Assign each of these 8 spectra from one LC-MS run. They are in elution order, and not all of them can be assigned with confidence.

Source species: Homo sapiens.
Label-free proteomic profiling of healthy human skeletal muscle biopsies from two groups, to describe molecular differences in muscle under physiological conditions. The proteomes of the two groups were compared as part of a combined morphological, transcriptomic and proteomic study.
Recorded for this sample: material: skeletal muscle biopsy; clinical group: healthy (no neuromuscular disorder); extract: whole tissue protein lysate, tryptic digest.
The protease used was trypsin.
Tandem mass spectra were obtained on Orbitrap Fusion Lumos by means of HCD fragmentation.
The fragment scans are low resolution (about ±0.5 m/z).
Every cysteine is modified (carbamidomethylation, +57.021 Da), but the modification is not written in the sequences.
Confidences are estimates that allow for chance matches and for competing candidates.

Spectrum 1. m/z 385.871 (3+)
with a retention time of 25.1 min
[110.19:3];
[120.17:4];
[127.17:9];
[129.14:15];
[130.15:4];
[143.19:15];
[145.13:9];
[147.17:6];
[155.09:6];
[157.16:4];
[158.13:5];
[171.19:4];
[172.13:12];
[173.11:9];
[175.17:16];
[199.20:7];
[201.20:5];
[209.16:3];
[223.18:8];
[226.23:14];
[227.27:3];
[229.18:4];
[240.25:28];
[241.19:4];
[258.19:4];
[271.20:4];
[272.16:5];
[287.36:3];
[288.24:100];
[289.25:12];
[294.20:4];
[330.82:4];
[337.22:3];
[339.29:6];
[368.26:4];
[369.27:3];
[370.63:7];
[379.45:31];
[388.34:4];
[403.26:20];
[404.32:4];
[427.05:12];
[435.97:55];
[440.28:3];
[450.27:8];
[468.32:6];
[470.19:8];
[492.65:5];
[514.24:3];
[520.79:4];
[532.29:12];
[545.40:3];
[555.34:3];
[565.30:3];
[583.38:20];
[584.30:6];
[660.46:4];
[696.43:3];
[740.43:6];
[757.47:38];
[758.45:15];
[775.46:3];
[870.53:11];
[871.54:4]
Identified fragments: no assignments
Candidate: unassigned

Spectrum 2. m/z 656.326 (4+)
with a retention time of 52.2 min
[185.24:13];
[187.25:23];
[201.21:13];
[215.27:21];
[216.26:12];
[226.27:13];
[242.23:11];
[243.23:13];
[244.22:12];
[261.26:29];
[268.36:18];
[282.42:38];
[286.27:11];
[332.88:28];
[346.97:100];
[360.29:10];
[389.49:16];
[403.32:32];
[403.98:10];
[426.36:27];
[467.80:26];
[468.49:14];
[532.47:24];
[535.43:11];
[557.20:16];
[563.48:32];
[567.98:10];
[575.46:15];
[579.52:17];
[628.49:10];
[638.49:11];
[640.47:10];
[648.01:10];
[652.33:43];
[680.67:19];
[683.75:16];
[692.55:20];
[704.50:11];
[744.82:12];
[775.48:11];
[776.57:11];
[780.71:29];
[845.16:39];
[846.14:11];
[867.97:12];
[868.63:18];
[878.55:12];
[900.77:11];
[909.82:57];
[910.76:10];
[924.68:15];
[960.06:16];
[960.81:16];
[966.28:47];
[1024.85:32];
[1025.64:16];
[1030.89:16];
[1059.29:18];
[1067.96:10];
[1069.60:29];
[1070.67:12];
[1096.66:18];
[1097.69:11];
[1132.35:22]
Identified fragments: 261.26 is y2 +NK; 360.29 is y3 +V; 575.46 is y5 +SQ; 704.50 is y6 +E; 775.48 is y7 +A; 680.67 is y12²⁺; 780.71 is y14²⁺ +AE; 845.16 is y15²⁺ +E; 909.82 is y16²⁺ +E; 966.28 is y17²⁺ +L; 1030.89 is y18²⁺ +E; 185.24 is b1 +(fo)-R; 426.36 is b3 +IQ; 563.48 is b4 +H; 282.42 is b4²⁺; 692.55 is b5 +E; 346.97 is b5²⁺; 403.32 is b6²⁺ +L; 532.47 is b8²⁺ +EE; 567.98 is b9²⁺ +A; 867.97 is b14²⁺; 924.68 is b15²⁺ +I; 960.06 is b16²⁺ +A; 1024.85 is b17²⁺ +E; 1132.35 is b19²⁺ +SQ; 243.23 is y2-H2O; 1059.29 is b18-H2O²⁺
Candidate: (fo)-RIQHELEEAEERADIAESQVNK
Assignment confidence: 0.80

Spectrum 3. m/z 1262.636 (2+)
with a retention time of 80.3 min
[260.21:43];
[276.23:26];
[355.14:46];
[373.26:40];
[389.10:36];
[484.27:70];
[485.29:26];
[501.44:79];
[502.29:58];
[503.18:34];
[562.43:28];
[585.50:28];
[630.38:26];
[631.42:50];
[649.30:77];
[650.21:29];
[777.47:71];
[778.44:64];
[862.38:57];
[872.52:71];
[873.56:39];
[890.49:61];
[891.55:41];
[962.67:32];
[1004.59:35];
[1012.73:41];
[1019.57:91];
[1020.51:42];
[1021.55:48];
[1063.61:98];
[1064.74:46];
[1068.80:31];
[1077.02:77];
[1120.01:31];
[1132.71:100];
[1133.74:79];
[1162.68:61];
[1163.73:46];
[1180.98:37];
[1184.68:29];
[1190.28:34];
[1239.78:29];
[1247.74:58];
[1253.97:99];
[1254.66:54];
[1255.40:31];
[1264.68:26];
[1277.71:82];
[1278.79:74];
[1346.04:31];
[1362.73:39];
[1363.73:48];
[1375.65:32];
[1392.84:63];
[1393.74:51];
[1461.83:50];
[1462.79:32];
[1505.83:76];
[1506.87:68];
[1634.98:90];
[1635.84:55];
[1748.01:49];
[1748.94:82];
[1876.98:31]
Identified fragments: 260.21 is y2 +IK; 501.44 is y4 +QI; 630.38 is y5 +E; 962.67 is y8 +SNM; 1063.61 is y9 +T; 1162.68 is y10 +V; 1277.71 is y11 +D; 1392.84 is y12 +D; 1505.83 is y13 +L; 1634.98 is y14 +E; 1748.01 is y15 +L; 649.30 is b5; 777.47 is b6 +K; 890.49 is b7 +L; 1019.57 is b8 +E; 1132.71 is b9 +L; 1247.74 is b10 +D; 1362.73 is b11 +D; 1461.83 is b12 +V; 355.14 is b3-H2O; 484.27 is b4-H2O; 631.42 is b5-H2O; 872.52 is b7-H2O; 1876.98 is b16-H2O; 373.26 is b3 or y3; 1253.97 is prec-H2O²⁺; 650.21 is b5 M+1; 873.56 is b7-H2O M+1; 891.55 is b7 M+1; 1020.51 is b8 M+1; 1064.74 is y9 M+1; 1133.74 is b9 M+1; 1163.73 is y10 M+1; 1278.79 is y11 M+1; 1393.74 is y12 M+1; 1462.79 is b12 M+1; 1506.87 is y13 M+1; 1635.84 is y14 M+1
Candidate: (fo)-EKSEFKLELDDVTSNMEQIIK
Assignment confidence: 0.70
Next best: EK(fo)SEFKLELDDVTSNMEQIIK (confidence 0.15)

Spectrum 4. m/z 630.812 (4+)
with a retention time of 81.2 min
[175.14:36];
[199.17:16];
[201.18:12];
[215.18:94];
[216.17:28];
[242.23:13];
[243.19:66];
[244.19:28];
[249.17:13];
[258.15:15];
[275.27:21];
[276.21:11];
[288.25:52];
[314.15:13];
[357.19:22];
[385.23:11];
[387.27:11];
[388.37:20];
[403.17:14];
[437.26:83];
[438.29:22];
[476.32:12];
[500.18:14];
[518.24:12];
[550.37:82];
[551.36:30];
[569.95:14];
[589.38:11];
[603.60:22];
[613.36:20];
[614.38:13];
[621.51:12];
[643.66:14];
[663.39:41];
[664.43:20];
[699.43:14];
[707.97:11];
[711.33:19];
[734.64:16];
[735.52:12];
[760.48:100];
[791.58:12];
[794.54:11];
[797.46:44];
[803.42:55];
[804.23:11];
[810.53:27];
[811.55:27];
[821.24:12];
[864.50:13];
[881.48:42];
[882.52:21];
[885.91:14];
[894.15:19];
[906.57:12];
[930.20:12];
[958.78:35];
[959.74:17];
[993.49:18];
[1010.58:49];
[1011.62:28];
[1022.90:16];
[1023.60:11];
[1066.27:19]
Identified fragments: 175.14 is y1 +R; 437.26 is y3 +FD; 550.37 is y4 +L; 663.39 is y5 +L; 810.53 is y6 +F; 881.48 is y7 +A; 1010.58 is y8 +E; 569.95 is y9²⁺ +K; 643.66 is y10²⁺ +F; 707.97 is y11²⁺ +E; 894.15 is y14²⁺ +QQ(deam)D; 958.78 is y15²⁺ +E; 1022.90 is y16²⁺ +K; 1066.27 is y17²⁺ +S; 760.48 is y18³⁺ +F; 803.42 is y19³⁺ +E; 243.19 is b2 +IE; 864.50 is y7-NH3; 215.18 is a2; 438.29 is y3 M+1; 551.36 is y4 M+1; 664.43 is y5 M+1; 882.52 is y7 M+1; 1011.62 is y8 M+1
Candidate: IEFSKEQQ(deam)DEFKEAFLLFDR
Assignment confidence: 0.45
Next best: IEFSKEQ(deam)QDEFKEAFLLFDR (confidence 0.40)

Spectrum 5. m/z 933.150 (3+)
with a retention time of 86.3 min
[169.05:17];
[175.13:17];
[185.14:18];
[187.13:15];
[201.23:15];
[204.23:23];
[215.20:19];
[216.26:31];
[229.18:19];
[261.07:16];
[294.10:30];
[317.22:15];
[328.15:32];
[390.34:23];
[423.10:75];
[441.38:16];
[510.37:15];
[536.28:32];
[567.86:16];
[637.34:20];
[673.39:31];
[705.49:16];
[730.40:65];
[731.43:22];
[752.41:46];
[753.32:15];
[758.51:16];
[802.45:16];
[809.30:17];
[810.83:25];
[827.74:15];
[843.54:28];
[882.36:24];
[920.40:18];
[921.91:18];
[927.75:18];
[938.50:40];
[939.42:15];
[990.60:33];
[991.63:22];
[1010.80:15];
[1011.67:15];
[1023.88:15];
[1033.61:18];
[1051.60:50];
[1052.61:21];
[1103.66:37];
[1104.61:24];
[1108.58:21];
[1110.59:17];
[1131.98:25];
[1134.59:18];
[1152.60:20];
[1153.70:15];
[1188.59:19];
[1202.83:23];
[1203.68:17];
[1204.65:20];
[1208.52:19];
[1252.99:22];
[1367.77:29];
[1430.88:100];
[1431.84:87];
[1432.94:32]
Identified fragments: 204.23 is y2 +GK; 390.34 is y4 +SV; 673.39 is y6 +PW; 730.40 is y7 +G; 843.54 is y8 +L; 990.60 is y9 +F; 1103.66 is y10 +L; 1202.83 is y11 +V; 1430.88 is y13 +PM; 1023.88 is y19²⁺; 1131.98 is y21²⁺ +TD; 1188.59 is y22²⁺ +I; 1252.99 is y23²⁺ +E; 294.10 is b2 +(fo)-QH; 423.10 is b3 +E; 536.28 is b4 +I; 637.34 is b5 +T; 752.41 is b6 +D; 809.30 is b7 +G; 938.50 is b8 +E; 1051.60 is b9 +I; 1152.60 is b10 +T; 1367.77 is b12 +SK; 1204.65 is b21²⁺; 187.13 is y2-NH3; 920.40 is b8-H2O; 1033.61 is b9-H2O; 1134.59 is b10-H2O; 731.43 is y7 M+1; 753.32 is b6 M+1; 939.42 is b8 M+1; 991.63 is y9 M+1; 1052.61 is b9 M+1; 1104.61 is y10 M+1; 1153.70 is b10 M+1; 1203.68 is y11 M+1; 1431.84 is y13 M+1
Candidate: (fo)-QHEITDGEITSKPMVLFLGPWSVGK
Assignment confidence: 0.90

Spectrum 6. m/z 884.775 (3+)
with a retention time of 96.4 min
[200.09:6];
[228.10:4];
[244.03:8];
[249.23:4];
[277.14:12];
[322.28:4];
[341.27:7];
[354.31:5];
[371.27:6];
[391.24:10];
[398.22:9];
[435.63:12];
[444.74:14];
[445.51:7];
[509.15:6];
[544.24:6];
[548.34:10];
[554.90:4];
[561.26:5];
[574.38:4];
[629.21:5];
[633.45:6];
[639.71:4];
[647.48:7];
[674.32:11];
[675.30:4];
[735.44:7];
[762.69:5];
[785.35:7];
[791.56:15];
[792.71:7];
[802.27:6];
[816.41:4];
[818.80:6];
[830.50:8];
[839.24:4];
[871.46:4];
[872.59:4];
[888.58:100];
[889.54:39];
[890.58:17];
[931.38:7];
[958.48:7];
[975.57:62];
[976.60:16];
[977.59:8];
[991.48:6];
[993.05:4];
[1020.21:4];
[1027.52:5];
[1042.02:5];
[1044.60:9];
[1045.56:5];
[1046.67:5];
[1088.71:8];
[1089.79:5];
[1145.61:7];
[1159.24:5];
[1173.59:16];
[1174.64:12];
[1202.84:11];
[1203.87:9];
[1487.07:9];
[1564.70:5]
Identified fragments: 322.28 is y2 +FR; 548.34 is y4 +II; 647.48 is y5 +V; 791.56 is y7 +GS; 888.58 is y8 +P; 444.74 is y8²⁺; 975.57 is y9 +S; 1088.71 is y10 +L; 398.22 is b4; 561.26 is b5 +Y; 674.32 is b6 +I; 1044.60 is b9 +QEI; 1173.59 is b10 +E; 1564.70 is b13 +FEN(deam); 871.46 is y8-NH3; 958.48 is y9-NH3; 544.24 is b5-NH3; 785.35 is b7-NH3; 1027.52 is b9-NH3; 830.50 is b14-H2O²⁺; 1145.61 is a10; 675.30 is b6 M+1; 792.71 is y7 M+1; 889.54 is y8 M+1; 976.60 is y9 M+1; 1045.56 is b9 M+1; 1089.79 is y10 M+1; 1174.64 is b10 M+1
Candidate: GPNEYIQEIEFEN(deam)LSPGSVIIFR
Assignment confidence: 0.80

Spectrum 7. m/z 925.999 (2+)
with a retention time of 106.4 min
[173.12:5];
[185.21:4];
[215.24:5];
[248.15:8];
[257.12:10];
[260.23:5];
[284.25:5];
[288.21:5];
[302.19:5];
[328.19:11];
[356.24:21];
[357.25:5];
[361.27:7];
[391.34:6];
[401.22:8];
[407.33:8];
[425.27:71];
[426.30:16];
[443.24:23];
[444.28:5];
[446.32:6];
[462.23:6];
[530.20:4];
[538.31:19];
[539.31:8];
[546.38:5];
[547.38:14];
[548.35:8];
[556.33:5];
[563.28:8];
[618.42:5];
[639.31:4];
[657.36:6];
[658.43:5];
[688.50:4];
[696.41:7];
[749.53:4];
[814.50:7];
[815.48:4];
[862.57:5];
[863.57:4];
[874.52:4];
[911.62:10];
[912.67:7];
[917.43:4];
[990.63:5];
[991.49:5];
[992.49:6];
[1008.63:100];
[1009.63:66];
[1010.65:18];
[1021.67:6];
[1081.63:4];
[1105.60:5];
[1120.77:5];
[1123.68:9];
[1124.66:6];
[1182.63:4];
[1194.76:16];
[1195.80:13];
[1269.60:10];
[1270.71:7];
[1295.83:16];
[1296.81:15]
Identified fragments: 260.23 is y2 +LK; 446.32 is y3 +W; 547.38 is y4 +T; 618.42 is y5 +A; 814.50 is y7 +PV; 911.62 is y8 +P; 1008.63 is y9 +P; 1194.76 is y11 +GE; 1295.83 is y12 +T; 257.12 is b2 +(fo)-LD; 356.24 is b3 +V; 443.24 is b4 +S; 556.33 is b5 +I; 657.36 is b6 +T; 990.63 is y9-H2O; 425.27 is b4-H2O; 538.31 is b5-H2O; 696.41 is b7-H2O; 328.19 is a3; 357.25 is b3 M+1; 426.30 is b4-H2O M+1; 444.28 is b4 M+1; 539.31 is b5-H2O M+1; 912.67 is y8 M+1; 1009.63 is y9 M+1; 1195.80 is y11 M+1; 1296.81 is y12 M+1
Candidate: (fo)-LDVSITGEPPPVATWLK
Assignment confidence: 0.85

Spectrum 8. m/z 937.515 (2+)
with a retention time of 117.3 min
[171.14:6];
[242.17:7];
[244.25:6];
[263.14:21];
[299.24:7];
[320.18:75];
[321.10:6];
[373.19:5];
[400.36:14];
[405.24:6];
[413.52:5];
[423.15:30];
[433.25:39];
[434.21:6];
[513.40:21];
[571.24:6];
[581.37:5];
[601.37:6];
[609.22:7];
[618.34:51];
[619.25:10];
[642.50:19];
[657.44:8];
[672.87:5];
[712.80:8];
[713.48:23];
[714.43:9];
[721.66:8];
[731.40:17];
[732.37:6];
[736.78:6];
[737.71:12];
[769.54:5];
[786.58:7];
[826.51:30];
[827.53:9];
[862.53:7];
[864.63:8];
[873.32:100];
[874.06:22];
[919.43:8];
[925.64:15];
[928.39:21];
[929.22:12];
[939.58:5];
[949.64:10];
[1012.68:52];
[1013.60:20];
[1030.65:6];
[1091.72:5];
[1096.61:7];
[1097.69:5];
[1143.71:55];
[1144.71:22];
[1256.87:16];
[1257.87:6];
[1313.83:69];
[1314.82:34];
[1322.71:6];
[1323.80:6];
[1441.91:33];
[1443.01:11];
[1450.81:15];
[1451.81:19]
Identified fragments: 244.25 is y2 +PK; 400.36 is y3 +R; 513.40 is y4 +I; 642.50 is y5 +E; 713.48 is y6 +A; 826.51 is y7 +L; 925.64 is y8 +V; 1012.68 is y9 +S; 1143.71 is y10 +M; 1256.87 is y11 +L; 1313.83 is y12 +G; 657.44 is y12²⁺; 1441.91 is y13 +Q; 721.66 is y13²⁺; 263.14 is b2 +(fo)-YA; 320.18 is b3 +G; 433.25 is b4 +L; 618.34 is b6 +QG; 731.40 is b7 +L; 862.53 is b8 +M; 949.64 is b9 +S; 864.63 is b16²⁺; 601.37 is b6-NH3; 1030.65 is b10-H2O; 405.24 is a4; 928.39 is prec-H2O²⁺; 434.21 is b4 M+1; 619.25 is b6 M+1; 732.37 is b7 M+1; 827.53 is y7 M+1; 1013.60 is y9 M+1; 1144.71 is y10 M+1; 1257.87 is y11 M+1; 1314.82 is y12 M+1; 1443.01 is y13 M+1
Candidate: (fo)-YAGLQGLMSVLAEIRPK
Assignment confidence: 0.80